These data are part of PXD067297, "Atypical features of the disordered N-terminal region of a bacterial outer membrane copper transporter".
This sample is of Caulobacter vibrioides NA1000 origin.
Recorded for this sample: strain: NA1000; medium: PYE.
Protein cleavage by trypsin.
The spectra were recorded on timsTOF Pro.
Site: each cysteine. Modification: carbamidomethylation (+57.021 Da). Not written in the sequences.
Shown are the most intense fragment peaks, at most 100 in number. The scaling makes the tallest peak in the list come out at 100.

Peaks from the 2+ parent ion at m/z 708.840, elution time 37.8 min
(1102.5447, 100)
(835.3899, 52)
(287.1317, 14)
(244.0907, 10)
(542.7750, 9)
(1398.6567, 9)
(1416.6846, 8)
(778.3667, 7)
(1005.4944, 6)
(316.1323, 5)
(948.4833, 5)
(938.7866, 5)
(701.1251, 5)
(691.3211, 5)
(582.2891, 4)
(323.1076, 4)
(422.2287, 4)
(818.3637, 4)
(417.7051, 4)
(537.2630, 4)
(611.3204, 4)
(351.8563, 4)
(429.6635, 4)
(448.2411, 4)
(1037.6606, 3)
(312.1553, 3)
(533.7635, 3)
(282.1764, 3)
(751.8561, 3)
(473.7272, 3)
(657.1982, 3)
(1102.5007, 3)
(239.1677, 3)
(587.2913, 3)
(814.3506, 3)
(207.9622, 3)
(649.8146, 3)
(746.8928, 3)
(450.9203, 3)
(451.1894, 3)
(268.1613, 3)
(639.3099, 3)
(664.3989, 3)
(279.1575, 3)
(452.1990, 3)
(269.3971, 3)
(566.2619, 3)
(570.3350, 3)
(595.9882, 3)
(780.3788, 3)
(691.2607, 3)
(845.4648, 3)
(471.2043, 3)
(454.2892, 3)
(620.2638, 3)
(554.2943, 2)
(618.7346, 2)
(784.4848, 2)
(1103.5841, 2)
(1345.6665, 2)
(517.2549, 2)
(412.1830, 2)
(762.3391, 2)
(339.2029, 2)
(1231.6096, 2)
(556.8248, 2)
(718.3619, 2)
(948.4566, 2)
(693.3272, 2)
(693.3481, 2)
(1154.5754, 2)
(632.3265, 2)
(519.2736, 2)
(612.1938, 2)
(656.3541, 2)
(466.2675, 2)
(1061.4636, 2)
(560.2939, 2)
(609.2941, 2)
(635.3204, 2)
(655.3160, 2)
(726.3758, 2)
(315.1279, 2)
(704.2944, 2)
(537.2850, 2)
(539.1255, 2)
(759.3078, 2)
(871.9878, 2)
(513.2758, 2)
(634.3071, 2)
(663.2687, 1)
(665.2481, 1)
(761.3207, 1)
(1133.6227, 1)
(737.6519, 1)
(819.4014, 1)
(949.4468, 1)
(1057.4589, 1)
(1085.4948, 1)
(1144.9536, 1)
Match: ADGAPGLGSGWLCR (confidence 99%)
PTMs: only the fixed ones | Elemental formula: C60H93N19O19S | Theoretical neutral mass: 1415.6616 Da | Backbone bonds with an ion: 9 of 13 | Protein match: NADPH--hemoprotein reductase (CCNA_03159, A0A0H3CBK6) | Position in protein: 331-344 | Protein's organism: Caulobacter vibrioides | Precursor neutral mass: 1415.665 Da
Peak labels:
244.0907 b3
315.1279 b4
339.2029 internal APGL
412.1830 b5
448.2411 y3
451.1894 b6-H2O
542.7750 y10-H2O(2+)
554.2943 a7
582.2891 b7
587.2913 y11(2+)
634.3071 y4
639.3099 b8
691.3211 y5
778.3667 y6
818.3637 y7-NH3
835.3899 y7
948.4833 y8
1005.4944 y9
1102.5447 y10